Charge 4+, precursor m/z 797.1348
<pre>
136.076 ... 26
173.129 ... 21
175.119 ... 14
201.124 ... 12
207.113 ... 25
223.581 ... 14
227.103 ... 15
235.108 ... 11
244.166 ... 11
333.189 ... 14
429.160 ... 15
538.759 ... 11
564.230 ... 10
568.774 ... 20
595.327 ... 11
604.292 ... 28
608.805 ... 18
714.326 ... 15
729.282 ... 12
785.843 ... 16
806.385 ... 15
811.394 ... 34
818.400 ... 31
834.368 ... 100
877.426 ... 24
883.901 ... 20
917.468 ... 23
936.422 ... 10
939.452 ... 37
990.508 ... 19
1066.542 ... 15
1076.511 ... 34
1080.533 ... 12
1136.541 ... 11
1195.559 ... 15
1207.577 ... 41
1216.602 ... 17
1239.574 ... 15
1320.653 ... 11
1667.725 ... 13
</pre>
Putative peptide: SLMASHSPPLDALVVPSEDYHQSEYVSAR, 0.99
Modified residues: none
Molecular formula: C139H213N37O47S
Monoisotopic mass: 3184.5135 Da
Error: -1.1 ppm
Matched intensity: 64%
Bond coverage: 14 of 28
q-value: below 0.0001
From protein: Xaa-Pro aminopeptidase (KK1_013029, A0A151TI69)
Species: Cajanus cajan
Observed mass: 3184.510 Da
Annotation:
175.119 y1
333.189 y3
811.394 y7
939.452 y8
1076.511 y9
538.759 y9++
1239.574 y10
785.843 y13++
1667.725 y14
834.368 y14++
883.901 y15++
201.124 b2
714.326 b7
1136.541 b11
568.774 b11++
1207.577 b12
604.292 b12++
1320.653 b13
173.129 a2
429.160 int PSED
729.282 int PSEDYH
136.076 immonium Y

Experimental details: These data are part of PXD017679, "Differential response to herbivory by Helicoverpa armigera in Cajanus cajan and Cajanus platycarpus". The sample was taken from Cajanus cajan. Sample details: material: leaf. Peptides were produced with trypsin as the protease. The spectra were recorded on Q Exactive HF.